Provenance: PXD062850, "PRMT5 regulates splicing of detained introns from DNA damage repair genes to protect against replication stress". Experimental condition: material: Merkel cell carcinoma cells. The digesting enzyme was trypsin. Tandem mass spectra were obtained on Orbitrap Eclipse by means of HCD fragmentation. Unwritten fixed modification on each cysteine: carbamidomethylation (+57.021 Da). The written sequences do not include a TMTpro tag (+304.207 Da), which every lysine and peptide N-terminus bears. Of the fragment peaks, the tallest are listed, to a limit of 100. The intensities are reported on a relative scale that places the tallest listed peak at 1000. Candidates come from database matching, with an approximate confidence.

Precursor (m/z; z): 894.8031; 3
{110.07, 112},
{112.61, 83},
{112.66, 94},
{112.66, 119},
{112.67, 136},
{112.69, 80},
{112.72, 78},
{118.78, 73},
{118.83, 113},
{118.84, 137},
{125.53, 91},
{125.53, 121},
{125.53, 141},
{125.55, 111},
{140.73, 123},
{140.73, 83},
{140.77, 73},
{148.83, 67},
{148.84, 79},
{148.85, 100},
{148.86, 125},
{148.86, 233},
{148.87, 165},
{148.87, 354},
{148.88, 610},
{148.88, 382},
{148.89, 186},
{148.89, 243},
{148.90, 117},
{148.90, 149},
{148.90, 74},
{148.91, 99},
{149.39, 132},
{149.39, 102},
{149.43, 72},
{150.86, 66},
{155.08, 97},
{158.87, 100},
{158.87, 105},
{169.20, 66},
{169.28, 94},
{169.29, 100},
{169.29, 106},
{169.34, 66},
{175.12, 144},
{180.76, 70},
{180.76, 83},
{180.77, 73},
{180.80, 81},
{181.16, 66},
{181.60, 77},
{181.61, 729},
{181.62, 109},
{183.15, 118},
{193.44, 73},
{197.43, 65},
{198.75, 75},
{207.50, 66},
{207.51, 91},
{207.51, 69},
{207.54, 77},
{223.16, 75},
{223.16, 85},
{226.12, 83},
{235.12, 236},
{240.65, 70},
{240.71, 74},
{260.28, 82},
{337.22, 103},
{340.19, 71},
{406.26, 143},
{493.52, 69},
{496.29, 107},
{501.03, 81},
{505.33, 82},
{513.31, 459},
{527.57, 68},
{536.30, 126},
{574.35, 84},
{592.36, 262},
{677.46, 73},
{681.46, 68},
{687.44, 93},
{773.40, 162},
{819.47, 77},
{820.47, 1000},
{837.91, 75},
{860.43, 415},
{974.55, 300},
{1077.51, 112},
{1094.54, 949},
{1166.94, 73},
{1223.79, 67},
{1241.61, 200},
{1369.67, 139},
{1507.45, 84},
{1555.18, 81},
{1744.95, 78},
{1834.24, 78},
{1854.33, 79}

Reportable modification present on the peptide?
No, none.

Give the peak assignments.
175.12 [y1]; 513.31 [y4]; 773.40 [y6]; 860.43 [y7]; 1094.54 [y9]; 1241.61 [y10]; 1369.67 [y11]; 406.26 [b1]; 505.33 [b2]; 592.36 [b3]; 820.47 [b5]; 974.55 [b7]; 496.29 [y4-17]; 1077.51 [y9-17]; 574.35 [b3-18]; 687.44 [b4-18]; 340.19 [int. PLE]; 110.07 [Imm-H]

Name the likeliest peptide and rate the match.
TVSLDPGPLEQFPHSMEPQLR (99%)

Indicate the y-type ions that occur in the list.
y1, y4, y6, y7, y9, y10 and y11.

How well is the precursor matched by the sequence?
The theoretical m/z is 894.8009, which gives an error of +2.5 ppm.